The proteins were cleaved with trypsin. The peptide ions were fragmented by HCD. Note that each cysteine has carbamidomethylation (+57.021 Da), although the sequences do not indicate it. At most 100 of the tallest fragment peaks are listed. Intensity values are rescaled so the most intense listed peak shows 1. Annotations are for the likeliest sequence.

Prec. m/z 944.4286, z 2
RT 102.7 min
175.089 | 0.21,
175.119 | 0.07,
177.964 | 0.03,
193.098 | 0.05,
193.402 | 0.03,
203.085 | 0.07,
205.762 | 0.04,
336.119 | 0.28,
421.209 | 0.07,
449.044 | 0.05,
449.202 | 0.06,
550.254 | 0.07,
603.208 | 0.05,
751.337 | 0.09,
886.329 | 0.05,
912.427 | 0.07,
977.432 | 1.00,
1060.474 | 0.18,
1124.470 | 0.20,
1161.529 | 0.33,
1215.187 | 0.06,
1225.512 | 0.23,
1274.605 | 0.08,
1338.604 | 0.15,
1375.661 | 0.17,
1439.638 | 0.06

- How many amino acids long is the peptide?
  16 amino acid residues.

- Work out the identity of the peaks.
  175.12 is y1 +R; 751.34 is y6; 977.43 is y8 +PE; 1124.47 is y9 +M(ox); 1225.51 is y10 +T; 1338.60 is y11 +L; 1439.64 is y12 +T; 336.12 is b3 +GYD; 449.20 is b4 +I; 550.25 is b5 +T; 1060.47 is y9-64; 1274.61 is y11-64; 203.09 is b2-18; 193.10 is a2; 421.21 is a4; 912.43 is precursor-64^2+

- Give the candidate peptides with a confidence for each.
  GYDITLTM(ox)PETMSQER 99%

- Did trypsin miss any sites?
  No missed sites.

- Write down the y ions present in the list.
  y1, y6, y8, y9, y10, y11 and y12.

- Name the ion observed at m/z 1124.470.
  Assignment for m/z 1124.470: y9, i.e. the last 9 residues (MPETMSQER), charge 1+.

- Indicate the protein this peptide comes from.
  cysteine synthase (B9G79_10430, A0A1Z3N940, Bdellovibrio bacteriovorus), residues 87 to 102.